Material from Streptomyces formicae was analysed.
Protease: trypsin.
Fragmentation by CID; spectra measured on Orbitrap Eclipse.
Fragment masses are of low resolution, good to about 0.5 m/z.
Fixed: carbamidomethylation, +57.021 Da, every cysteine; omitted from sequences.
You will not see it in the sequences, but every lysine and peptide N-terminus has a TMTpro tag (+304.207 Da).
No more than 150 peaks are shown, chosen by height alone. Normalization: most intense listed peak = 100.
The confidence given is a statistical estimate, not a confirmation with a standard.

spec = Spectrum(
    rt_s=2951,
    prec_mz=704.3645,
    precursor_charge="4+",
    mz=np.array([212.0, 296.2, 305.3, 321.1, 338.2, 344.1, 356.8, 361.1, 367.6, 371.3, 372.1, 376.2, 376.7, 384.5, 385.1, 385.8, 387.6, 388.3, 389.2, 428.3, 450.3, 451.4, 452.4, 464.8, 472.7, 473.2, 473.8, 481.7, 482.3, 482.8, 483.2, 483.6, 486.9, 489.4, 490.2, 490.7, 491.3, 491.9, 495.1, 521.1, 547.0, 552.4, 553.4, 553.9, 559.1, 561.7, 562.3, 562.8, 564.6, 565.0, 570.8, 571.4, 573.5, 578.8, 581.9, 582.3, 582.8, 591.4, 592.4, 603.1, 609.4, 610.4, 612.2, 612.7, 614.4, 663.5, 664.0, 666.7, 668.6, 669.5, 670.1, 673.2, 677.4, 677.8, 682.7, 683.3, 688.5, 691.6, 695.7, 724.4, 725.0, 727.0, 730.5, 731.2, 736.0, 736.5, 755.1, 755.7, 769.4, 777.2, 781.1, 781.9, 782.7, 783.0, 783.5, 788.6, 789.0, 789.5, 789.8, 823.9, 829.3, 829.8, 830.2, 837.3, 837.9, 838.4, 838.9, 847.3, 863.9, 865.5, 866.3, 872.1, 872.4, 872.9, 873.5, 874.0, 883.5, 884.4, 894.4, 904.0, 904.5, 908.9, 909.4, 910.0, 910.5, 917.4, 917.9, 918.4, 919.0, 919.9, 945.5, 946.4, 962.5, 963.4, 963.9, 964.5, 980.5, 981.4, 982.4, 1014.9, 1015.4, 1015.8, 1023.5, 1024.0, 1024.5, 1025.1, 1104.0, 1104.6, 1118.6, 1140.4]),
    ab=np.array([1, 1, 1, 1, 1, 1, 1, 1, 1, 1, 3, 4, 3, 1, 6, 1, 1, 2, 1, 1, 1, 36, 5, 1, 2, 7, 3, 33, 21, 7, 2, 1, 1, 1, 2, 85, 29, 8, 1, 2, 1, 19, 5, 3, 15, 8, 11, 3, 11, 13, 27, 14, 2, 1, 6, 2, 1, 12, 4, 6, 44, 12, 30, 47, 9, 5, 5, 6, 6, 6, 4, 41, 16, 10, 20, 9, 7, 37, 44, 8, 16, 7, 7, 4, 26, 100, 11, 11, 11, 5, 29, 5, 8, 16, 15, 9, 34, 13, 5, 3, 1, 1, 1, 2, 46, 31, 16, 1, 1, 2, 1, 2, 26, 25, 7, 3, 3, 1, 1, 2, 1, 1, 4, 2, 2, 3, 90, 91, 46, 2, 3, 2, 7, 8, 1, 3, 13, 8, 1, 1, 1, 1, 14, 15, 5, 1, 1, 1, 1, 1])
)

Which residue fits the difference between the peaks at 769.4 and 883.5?
The gap amounts to 114.1; the matching residue is asparagine (N) at residue mass 114.0.

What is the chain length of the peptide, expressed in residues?
It has 20 residues.

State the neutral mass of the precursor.
Neutral mass: 2813.429 Da; formula: (m/z − 1.00728) × 4.

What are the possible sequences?
  HNRPPANGLADINCPNCGTK 99%

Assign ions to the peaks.
451.4 is y1; 552.4 is y2; 609.4 is y3; 769.4 is y4; 883.5 is y5; 980.5 is y6; 490.7 is y6(2+); 570.8 is y7(2+); 724.4 is b11(2+); 781.1 is b12(2+); 837.9 is b13(2+); 559.1 is b13(3+); 918.4 is b14(2+); 612.7 is b14(3+); 1023.5 is b16(2+); 789.0 is b19(3+); 591.4 is y3-18; 452.4 is y1 isotope; 553.4 is y2 isotope; 610.4 is y3 isotope; 884.4 is y5 isotope; 981.4 is y6 isotope

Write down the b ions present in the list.
b11, b12, b13, b14, b16 and b19.

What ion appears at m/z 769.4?
The ion observed at m/z 769.4 is y4. It represents the last 4 residues (CGTK), charge 1+.

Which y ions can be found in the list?
y1, y2, y3, y4, y5, y6 and y7.